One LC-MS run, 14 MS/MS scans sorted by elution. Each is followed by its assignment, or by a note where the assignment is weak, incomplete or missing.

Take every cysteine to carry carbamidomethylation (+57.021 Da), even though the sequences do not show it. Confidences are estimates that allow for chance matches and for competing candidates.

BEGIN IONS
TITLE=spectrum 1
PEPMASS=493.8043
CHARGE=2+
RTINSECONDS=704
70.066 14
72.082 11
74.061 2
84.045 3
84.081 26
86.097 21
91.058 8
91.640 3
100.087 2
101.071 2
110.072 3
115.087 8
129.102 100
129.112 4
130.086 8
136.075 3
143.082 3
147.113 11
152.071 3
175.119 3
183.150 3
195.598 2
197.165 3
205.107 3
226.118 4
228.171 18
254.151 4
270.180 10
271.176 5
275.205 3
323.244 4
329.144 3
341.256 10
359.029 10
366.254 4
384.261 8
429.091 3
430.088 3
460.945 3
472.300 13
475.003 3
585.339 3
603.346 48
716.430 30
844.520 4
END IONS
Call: (carb)-VKLPSGSKK [85%]
Identified fragments: {"P immonium": 70.066, "V immonium": 72.082, "K-NH3 immonium": 84.081, "L/I immonium": 86.097, "a1": 115.087, "y1-H2O": 129.102, "y1-NH3": 130.086, "b1": 143.082, "y1": 147.113, "b2-NH3": 254.151, "b2": 271.176, "y2": 275.205, "int. PSGS": 329.144, "b3-H2O": 366.254, "b3": 384.261, "y6-H2O": 585.339, "y6": 603.346, "y7": 716.430, "y8": 844.520}

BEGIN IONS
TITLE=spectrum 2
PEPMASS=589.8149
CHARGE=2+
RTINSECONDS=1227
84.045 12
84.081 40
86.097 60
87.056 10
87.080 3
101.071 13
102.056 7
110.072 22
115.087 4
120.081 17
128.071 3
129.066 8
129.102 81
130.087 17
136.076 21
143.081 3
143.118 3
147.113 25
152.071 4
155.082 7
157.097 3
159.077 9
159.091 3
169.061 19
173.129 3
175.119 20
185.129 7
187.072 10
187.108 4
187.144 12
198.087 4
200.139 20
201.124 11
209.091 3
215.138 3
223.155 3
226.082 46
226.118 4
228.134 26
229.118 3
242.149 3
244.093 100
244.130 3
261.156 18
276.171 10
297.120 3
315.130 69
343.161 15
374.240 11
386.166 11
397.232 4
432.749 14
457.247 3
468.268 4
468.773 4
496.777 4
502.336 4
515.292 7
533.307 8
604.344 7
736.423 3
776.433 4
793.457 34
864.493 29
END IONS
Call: (fo)-GTGAAGSFKLNK [90%]
Identified fragments: {"K-NH3 immonium": 84.081, "L/I immonium": 86.097, "N immonium": 87.056, "int. GA-CO": 101.071, "int. AA-CO": 115.087, "F immonium": 120.081, "int. GA": 129.066, "y1-H2O": 129.102, "y1-NH3": 130.087, "int. AA": 143.081, "y1": 147.113, "a2": 159.077, "b2-H2O": 169.061, "b2": 187.072, "int. LN-CO": 200.139, "b3-H2O": 226.082, "int. LN": 228.134, "b3": 244.093, "y2-NH3": 244.130, "y2": 261.156, "int. FK": 276.171, "b4-H2O": 297.120, "b4": 315.130, "y3": 374.240, "b5": 386.166, "y7 2+": 397.232, "y8 2+": 432.749, "y9 2+": 468.268, "y9 2+ M+1": 468.773, "y10 2+": 496.777, "y4": 502.336, "y7-NH3": 776.433, "y7": 793.457, "y8": 864.493}

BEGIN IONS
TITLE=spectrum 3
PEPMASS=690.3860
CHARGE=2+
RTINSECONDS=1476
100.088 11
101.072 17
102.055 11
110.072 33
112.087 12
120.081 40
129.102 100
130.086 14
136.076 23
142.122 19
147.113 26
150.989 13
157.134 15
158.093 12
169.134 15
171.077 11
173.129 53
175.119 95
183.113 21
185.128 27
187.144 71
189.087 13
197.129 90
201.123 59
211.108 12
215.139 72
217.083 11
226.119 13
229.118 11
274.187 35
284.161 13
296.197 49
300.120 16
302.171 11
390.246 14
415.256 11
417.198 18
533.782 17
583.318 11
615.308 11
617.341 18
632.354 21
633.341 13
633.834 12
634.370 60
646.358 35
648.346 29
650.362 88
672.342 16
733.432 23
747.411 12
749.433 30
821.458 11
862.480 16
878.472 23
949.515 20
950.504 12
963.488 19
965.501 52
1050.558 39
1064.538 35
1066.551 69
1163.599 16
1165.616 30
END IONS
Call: ITVTSEVP(ox)FSKR [70%]
Identified fragments: {"E immonium": 102.055, "R-NH3 immonium": 112.087, "F immonium": 120.081, "y1-NH3": 158.093, "int. TS-H2O": 171.077, "int. TV-CO": 173.129, "y1": 175.119, "int. TV-H2O": 183.113, "a2": 187.144, "int. TS": 189.087, "b2-H2O": 197.129, "int. TV": 201.123, "int. EV-H2O": 211.108, "b2": 215.139, "int. SE": 217.083, "int. EV": 229.118, "int. TVT-H2O": 284.161, "b3-H2O": 296.197, "int. TVT": 302.171, "y3": 390.246, "b4": 415.256, "int. VTSE": 417.198, "y9 2+": 533.782, "y10 2+": 583.318, "y5-H2O": 632.354, "y5-NH3": 633.341, "y11 2+": 633.834, "y5": 650.362, "y6": 749.433, "y7": 878.472, "y8": 965.501, "y9": 1066.551, "y10": 1165.616}

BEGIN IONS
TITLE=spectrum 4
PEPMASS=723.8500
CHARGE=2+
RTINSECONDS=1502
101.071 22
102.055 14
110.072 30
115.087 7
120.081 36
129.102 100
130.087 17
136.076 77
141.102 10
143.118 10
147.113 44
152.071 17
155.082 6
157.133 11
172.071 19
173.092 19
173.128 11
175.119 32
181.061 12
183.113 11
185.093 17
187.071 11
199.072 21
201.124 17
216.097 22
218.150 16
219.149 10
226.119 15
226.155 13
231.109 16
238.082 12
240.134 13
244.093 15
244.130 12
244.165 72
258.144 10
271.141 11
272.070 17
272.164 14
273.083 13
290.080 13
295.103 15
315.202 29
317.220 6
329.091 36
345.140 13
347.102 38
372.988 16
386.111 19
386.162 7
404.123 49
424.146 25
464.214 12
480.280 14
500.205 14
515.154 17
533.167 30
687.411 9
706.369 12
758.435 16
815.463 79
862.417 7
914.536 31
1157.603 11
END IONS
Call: (fo)-CTGGEVGATSALAPK [90%]
Identified fragments: {"E immonium": 102.055, "y1-H2O": 129.102, "y1-NH3": 130.087, "y1": 147.113, "int. TGG": 216.097, "y2-H2O": 226.155, "int. GGE": 244.093, "y2": 244.165, "b2-H2O": 272.070, "b2": 290.080, "y3": 315.202, "b3-H2O": 329.091, "int. TGGE": 345.140, "b3": 347.102, "b4-H2O": 386.111, "b4": 404.123, "b5-H2O": 515.154, "b5": 533.167, "y7": 687.411, "y8": 758.435, "y9": 815.463, "y10": 914.536, "y13": 1157.603}

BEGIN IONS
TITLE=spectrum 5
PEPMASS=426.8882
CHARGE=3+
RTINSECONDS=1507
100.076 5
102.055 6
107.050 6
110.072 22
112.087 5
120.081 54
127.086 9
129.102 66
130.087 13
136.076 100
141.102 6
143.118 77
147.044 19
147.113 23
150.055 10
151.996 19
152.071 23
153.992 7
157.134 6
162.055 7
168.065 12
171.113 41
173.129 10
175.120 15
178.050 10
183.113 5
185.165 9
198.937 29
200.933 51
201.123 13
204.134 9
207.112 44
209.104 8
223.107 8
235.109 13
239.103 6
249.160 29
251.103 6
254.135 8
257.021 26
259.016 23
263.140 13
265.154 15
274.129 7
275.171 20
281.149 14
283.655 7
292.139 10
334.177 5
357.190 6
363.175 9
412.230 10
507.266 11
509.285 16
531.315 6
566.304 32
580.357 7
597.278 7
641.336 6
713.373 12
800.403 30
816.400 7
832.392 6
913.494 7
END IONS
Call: not identified

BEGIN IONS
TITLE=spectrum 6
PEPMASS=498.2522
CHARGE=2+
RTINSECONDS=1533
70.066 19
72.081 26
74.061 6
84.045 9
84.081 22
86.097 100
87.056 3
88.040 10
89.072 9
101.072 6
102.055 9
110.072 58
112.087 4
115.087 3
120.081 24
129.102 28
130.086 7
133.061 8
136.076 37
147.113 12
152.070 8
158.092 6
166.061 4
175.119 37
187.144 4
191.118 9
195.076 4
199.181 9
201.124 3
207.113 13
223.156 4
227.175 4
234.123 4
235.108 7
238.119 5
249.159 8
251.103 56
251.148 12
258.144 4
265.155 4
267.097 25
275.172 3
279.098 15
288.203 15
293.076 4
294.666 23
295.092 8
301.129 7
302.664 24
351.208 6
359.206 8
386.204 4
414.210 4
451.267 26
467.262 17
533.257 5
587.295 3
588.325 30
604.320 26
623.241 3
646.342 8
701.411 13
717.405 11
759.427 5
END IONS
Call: DYLH(ox)YIR [75%]
Identified fragments: {"L/I immonium": 86.097, "a1": 88.040, "H immonium": 110.072, "R-NH3 immonium": 112.087, "Y immonium": 136.076, "y1-NH3": 158.092, "y1": 175.119, "a2": 251.103, "b2": 279.098, "y2": 288.203, "y4 2+": 302.664, "y5 2+": 359.206, "y3": 451.267, "y4-NH3": 587.295, "y4": 604.320, "y5": 717.405}

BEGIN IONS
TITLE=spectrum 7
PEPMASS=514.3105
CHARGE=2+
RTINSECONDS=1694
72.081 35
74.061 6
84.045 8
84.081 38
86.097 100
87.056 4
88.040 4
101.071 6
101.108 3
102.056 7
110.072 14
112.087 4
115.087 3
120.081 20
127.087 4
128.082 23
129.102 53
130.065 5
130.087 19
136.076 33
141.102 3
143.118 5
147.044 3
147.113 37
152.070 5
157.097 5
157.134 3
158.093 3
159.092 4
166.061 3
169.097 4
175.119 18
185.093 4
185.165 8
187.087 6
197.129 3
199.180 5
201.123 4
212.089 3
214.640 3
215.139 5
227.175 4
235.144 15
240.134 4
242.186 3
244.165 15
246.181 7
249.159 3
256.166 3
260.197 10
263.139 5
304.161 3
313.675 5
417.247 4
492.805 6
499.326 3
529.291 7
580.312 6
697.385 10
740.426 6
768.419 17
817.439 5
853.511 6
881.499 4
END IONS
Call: (carb)-RMVVPAALK [60%]
Identified fragments: {"V immonium": 72.081, "K-NH3 immonium": 84.081, "L/I immonium": 86.097, "K immonium": 101.108, "R-NH3 immonium": 112.087, "y1-H2O": 129.102, "y1-NH3": 130.087, "y1": 147.113, "int. PAA": 240.134, "y2-H2O": 242.186, "int. AAL": 256.166, "y2": 260.197, "b5 2+": 313.675, "y5": 499.326, "b4": 529.291, "b6": 697.385, "a7": 740.426, "b7": 768.419, "a8": 853.511, "b8": 881.499}

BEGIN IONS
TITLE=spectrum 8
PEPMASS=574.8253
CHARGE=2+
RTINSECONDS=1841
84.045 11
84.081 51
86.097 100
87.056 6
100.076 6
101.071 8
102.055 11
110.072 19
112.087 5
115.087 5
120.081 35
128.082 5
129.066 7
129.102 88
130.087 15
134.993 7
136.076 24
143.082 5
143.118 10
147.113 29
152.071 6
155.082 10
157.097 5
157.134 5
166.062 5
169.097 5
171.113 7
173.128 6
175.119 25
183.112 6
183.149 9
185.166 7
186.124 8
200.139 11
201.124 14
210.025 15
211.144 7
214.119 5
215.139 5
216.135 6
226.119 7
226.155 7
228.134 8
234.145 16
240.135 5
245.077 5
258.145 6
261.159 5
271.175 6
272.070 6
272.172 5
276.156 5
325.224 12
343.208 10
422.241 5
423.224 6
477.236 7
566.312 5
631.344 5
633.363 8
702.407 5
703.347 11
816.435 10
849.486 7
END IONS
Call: (carb)-RQDLFIVSK [50%]
Identified fragments: {"Q-NH3 immonium": 84.045, "K-NH3 immonium": 84.081, "L/I immonium": 86.097, "Q immonium": 101.071, "R-NH3 immonium": 112.087, "F immonium": 120.081, "y1-H2O": 129.102, "y1-NH3": 130.087, "y1": 147.113, "y4-NH3 2+": 215.139, "y2-H2O": 216.135, "y2": 234.145, "parent-NH3 2+": 566.312, "b5": 703.347, "b6": 816.435}

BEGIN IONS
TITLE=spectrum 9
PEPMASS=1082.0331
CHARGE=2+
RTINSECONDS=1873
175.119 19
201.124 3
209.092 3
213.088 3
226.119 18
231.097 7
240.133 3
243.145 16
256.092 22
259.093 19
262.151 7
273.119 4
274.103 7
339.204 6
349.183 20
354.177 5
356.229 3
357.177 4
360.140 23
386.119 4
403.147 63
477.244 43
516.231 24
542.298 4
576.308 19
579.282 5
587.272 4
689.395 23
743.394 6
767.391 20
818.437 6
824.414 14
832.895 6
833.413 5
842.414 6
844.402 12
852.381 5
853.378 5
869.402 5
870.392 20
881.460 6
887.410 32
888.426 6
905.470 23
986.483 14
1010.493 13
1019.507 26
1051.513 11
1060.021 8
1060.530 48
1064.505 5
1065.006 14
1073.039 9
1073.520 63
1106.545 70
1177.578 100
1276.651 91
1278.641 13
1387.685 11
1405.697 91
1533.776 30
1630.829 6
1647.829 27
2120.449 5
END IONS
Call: (carb)-TEELNKEVASNSELVQSSR [90%]
Identified fragments: {"y1": 175.119, "int. EE-CO": 231.097, "int. NK": 243.145, "b2-H2O": 256.092, "int. EE": 259.093, "y2": 262.151, "int. ASN": 273.119, "b2": 274.103, "y3": 349.183, "int. LNK": 356.229, "int. ELN": 357.177, "b3": 403.147, "y4": 477.244, "b4": 516.231, "y5": 576.308, "y6": 689.395, "y14 2+": 767.391, "y7": 818.437, "y15 2+": 824.414, "b7-H2O": 869.402, "b7-NH3": 870.392, "b7": 887.410, "y8": 905.470, "b8": 986.483, "y9": 1019.507, "parent-NH3 2+": 1073.520, "y10": 1106.545, "y11": 1177.578, "y12": 1276.651, "y13-H2O": 1387.685, "y13": 1405.697, "y14": 1533.776, "y15": 1647.829}

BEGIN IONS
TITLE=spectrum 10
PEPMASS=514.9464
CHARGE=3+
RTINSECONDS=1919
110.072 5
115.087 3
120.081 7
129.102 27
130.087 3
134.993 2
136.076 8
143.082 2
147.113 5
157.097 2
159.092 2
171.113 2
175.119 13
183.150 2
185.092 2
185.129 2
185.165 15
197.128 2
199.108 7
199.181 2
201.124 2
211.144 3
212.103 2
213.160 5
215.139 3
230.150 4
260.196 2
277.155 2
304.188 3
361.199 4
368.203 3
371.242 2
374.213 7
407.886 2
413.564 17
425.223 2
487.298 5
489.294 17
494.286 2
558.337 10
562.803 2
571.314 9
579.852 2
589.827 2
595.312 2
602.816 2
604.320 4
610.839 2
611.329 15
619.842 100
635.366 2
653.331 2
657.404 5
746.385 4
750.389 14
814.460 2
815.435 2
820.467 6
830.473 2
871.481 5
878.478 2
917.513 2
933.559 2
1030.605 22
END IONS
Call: (fo)-YIPNRGPLDKWR [90%]
Identified fragments: {"Y immonium": 136.076, "W immonium": 159.092, "y1": 175.119, "int. IP-CO": 183.150, "int. IP": 211.144, "int. PN": 212.103, "a2": 277.155, "y2": 361.199, "int. PNR": 368.203, "y10 3+": 413.564, "int. PNRG": 425.223, "y3": 489.294, "y9-NH3 2+": 562.803, "y9 2+": 571.314, "y4": 604.320, "y10-H2O 2+": 610.839, "y10-NH3 2+": 611.329, "y10 2+": 619.842, "int. PNRGPL": 635.366, "y6": 814.460, "y7": 871.481}

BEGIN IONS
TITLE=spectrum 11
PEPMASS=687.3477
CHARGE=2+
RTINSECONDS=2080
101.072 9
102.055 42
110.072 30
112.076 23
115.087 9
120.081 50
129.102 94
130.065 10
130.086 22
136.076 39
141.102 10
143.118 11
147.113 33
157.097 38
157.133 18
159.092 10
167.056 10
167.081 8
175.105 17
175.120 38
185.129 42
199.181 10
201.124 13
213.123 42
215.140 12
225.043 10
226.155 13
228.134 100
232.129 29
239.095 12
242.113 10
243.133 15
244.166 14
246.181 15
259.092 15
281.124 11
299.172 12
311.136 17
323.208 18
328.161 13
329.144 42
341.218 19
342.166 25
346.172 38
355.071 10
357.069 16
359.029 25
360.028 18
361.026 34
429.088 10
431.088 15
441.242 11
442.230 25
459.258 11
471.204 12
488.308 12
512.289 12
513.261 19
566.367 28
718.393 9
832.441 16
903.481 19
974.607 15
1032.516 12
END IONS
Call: (fo)-ALEEANTELEVK [85%]
Identified fragments: {"E immonium": 102.055, "y1-H2O": 129.102, "y1-NH3": 130.086, "y1": 147.113, "a2": 185.129, "b2": 213.123, "y2": 246.181, "b3": 342.166, "b4": 471.204, "y4": 488.308, "y6": 718.393, "y7": 832.441, "y8": 903.481, "y9": 1032.516}

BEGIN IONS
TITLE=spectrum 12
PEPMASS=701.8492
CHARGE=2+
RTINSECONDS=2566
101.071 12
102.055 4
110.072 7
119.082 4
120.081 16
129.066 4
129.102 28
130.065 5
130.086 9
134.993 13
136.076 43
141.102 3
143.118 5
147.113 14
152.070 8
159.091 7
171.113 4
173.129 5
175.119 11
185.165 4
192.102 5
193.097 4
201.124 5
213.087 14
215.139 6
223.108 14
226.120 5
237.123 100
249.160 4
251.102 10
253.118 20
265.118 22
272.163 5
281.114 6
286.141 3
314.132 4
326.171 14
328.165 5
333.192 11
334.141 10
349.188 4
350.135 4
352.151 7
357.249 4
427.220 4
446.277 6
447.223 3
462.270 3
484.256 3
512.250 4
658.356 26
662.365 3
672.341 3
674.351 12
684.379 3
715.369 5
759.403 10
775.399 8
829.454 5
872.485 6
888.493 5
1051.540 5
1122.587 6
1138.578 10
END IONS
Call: TYSYLTP(ox)DLWK [35%] / TYSYLTPDLW(ox)K [25%]
The fragments leave the site open.
Identified fragments for the first candidate: {"y1-H2O": 129.102, "y1-NH3": 130.086, "Y immonium": 136.076, "y1": 147.113, "W immonium": 159.091, "int. LT": 215.139, "int. YS-CO": 223.108, "a2": 237.123, "int. YS": 251.102, "b2": 265.118, "y2": 333.192, "b3-H2O": 334.141, "b3": 352.151, "y3": 446.277, "y5": 674.351, "y6": 775.399, "y8": 1051.540, "y9": 1138.578}

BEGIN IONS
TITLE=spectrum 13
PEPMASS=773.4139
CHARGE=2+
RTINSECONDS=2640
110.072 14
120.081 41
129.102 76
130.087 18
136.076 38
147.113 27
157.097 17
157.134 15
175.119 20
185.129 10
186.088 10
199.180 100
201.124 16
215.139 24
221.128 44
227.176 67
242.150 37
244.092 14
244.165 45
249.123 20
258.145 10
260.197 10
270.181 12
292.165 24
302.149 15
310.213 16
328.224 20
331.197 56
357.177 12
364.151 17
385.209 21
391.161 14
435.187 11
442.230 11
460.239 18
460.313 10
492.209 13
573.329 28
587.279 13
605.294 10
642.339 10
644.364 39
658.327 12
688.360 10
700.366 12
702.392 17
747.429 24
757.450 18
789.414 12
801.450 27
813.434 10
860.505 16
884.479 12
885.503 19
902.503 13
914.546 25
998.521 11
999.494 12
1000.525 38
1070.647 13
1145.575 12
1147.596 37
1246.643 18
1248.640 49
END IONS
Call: (carb)-NGNFGVLVATNVAAR [35%]
Identified fragments: {"F immonium": 120.081, "y1": 175.119, "y7": 702.392, "y8": 801.450, "y9": 914.546, "b10-H2O": 998.521, "b10-NH3": 999.494, "y11": 1070.647}

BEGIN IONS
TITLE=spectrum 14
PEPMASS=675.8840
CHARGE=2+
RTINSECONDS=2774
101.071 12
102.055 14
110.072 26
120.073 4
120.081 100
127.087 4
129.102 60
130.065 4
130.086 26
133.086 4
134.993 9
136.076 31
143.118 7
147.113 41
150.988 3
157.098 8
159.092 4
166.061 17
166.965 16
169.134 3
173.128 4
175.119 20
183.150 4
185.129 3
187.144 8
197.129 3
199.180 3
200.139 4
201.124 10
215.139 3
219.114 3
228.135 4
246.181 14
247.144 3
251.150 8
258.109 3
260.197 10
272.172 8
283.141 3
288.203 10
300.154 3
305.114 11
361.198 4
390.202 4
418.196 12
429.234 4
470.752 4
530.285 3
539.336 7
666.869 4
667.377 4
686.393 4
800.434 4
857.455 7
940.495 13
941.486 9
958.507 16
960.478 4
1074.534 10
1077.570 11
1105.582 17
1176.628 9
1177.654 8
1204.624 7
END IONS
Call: (fo)-LRQIFNGTFVK [55%]
Identified fragments: {"Q immonium": 101.071, "F immonium": 120.081, "y1-H2O": 129.102, "y1-NH3": 130.086, "y1": 147.113, "y2": 246.181, "int. FV": 247.144, "b7 2+": 429.234, "b8-H2O 2+": 470.752, "b4": 539.336, "parent-H2O 2+": 666.869, "parent-NH3 2+": 667.377, "b5": 686.393, "b6": 800.434, "b7": 857.455, "b8-H2O": 940.495, "b8-NH3": 941.486, "b8": 958.507, "b9": 1105.582, "b10": 1204.624}

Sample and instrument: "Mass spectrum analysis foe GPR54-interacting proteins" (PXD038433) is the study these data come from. Taxonomy: Mus musculus. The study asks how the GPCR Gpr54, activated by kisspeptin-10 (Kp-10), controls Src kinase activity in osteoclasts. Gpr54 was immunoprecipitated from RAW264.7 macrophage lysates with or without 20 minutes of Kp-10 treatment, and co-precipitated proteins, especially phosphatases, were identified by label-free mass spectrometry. Conditions of this sample: strain: RAW264.7; material: macrophage cell line whole-cell lysate; time: 20 minutes; extract: anti-Gpr54 immunoprecipitation, on-bead tryptic digest. Proteolysis was carried out with trypsin. MS instrument: Q Exactive | fragmentation: HCD.